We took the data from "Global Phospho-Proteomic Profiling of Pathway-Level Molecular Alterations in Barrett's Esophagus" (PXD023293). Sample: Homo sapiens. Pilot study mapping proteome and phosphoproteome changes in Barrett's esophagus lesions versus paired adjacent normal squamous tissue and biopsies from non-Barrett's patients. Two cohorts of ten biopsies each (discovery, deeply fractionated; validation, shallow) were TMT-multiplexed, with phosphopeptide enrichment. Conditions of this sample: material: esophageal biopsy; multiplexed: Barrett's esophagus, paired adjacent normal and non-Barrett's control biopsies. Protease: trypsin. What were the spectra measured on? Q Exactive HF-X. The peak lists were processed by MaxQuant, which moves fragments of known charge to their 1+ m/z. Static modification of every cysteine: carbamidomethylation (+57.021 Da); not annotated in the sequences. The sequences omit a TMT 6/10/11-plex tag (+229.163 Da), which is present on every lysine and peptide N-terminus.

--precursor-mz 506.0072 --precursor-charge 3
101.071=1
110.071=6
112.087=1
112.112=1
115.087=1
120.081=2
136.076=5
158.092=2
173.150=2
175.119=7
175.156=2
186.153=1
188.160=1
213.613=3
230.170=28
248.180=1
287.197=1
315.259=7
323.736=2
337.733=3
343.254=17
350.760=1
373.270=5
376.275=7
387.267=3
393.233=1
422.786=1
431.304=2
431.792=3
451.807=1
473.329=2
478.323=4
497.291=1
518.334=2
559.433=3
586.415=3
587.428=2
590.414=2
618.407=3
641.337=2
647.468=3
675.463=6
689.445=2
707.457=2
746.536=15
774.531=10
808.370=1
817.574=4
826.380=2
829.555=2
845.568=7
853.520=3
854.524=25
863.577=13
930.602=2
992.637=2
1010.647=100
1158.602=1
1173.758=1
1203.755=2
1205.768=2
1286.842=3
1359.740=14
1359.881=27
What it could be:
1. LKETPLK (75%)
2. LKETPIK (15%)
The sequence fits with Ile and with Leu.
Neutral mass: 1515.000 Da
Fragment matches, assuming the first:
101.071=1 (unknown)
110.071=6 (unknown)
112.087=1 (unknown)
112.112=1 (unknown)
115.087=1 (unknown)
120.081=2 (unknown)
136.076=5 (unknown)
158.092=2 (unknown)
173.150=2 (unknown)
175.119=7 (unknown)
175.156=2 (unknown)
186.153=1 (unknown)
188.160=1 (unknown)
213.613=3 (unknown)
230.170=28 (tag ion)
248.180=1 (unknown)
287.197=1 (unknown)
315.259=7 (a1)
323.736=2 (unknown)
337.733=3 (unknown)
343.254=17 (b1)
350.760=1 (b2++)
373.270=5 (unknown)
376.275=7 (y1)
387.267=3 (unknown)
393.233=1 (unknown)
422.786=1 (unknown)
431.304=2 (unknown)
431.792=3 (unknown)
451.807=1 (unknown)
473.329=2 (unknown)
478.323=4 (unknown)
497.291=1 (unknown)
518.334=2 (unknown)
559.433=3 (unknown)
586.415=3 (y3)
587.428=2 (unknown)
590.414=2 (unknown)
618.407=3 (unknown)
641.337=2 (unknown)
647.468=3 (unknown)
675.463=6 (unknown)
689.445=2 (unknown)
707.457=2 (unknown)
746.536=15 (unknown)
774.531=10 (unknown)
808.370=1 (unknown)
817.574=4 (unknown)
826.380=2 (unknown)
829.555=2 (b3)
845.568=7 (unknown)
853.520=3 (unknown)
854.524=25 (unknown)
863.577=13 (unknown)
930.602=2 (b4)
992.637=2 (unknown)
1010.647=100 (unknown)
1158.602=1 (unknown)
1173.758=1 (y6)
1203.755=2 (unknown)
1205.768=2 (unknown)
1286.842=3 (unknown)
1359.740=14 (unknown)
1359.881=27 (unknown)